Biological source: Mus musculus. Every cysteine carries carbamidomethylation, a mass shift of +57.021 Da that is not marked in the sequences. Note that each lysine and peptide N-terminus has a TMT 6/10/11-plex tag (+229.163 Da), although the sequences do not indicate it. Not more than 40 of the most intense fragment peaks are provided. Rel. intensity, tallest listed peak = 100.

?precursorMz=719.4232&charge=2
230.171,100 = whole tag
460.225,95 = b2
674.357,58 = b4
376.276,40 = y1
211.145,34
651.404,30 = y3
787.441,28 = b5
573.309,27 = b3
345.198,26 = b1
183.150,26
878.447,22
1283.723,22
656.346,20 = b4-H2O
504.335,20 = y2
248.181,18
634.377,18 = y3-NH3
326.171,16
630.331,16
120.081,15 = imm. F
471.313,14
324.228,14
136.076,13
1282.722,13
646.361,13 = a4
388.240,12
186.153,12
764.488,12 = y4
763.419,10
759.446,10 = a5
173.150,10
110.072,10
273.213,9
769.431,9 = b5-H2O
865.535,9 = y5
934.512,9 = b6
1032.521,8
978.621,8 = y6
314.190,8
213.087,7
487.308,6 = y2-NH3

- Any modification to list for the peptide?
  Yes, specifically deamidation on N2.

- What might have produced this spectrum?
  DN[Deamidated]LTIFQK [0.99]

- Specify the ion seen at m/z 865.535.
  At m/z 865.535 the ion is y5, which denotes the last 5 residues (TIFQK), charge 1+.